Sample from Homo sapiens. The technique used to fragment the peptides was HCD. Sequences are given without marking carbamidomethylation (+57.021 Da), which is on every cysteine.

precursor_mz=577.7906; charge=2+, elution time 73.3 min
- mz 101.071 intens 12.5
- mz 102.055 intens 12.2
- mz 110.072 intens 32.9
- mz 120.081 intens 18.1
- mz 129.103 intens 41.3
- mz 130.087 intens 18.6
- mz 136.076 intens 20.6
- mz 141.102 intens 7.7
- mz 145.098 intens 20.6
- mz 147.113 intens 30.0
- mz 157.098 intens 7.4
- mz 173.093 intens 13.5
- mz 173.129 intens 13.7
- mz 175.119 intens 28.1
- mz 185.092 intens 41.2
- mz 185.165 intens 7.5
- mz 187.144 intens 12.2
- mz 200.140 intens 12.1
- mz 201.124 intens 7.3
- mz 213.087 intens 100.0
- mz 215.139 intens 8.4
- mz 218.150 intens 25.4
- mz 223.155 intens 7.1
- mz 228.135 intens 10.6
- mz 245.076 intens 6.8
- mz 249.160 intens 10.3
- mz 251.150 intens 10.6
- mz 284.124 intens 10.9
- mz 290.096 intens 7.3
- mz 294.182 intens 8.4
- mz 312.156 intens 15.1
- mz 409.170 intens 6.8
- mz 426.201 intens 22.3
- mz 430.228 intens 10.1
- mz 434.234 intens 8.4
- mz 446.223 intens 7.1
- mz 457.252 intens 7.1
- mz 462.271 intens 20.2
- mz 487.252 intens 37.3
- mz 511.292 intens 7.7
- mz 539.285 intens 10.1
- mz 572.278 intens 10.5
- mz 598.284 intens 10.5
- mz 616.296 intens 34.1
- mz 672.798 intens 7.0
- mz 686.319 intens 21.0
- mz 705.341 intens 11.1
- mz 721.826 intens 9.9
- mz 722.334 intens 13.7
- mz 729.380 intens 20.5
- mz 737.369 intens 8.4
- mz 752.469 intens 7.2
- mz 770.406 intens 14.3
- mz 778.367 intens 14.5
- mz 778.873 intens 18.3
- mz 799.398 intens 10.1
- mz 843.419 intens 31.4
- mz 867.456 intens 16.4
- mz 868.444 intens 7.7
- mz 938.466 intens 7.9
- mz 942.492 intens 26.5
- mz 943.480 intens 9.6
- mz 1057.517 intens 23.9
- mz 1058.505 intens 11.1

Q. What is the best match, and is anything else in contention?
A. PDVNIEGPDAK (prob. 99%)

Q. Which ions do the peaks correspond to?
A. immonium E at 102.055, y1-H2O at 129.103, y1-NH3 at 130.087, y1 at 147.113, a2 at 185.092, y2-H2O at 200.140, y2-NH3 at 201.124, b2 at 213.087, y2 at 218.150, internal NI at 228.135, internal EGP at 284.124, b3 at 312.156, b4-NH3 at 409.170, b4 at 426.201, y4 at 430.228, y5 at 487.252, a5 at 511.292, b5 at 539.285, y6-H2O at 598.284, y6 at 616.296, y7 at 729.380, y8 at 843.419, y9 at 942.492, y10 at 1057.517

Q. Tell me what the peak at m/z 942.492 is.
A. At m/z 942.492: y9, corresponding to the last 9 residues (VNIEGPDAK), charge 1+.

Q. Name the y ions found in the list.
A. y1, y2, y4, y5, y6, y7, y8, y9 and y10.

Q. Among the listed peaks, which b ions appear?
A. b2, b3, b4 and b5.

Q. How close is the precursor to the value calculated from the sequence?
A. The deviation from the calculated m/z of 577.7880 is +4.4 ppm.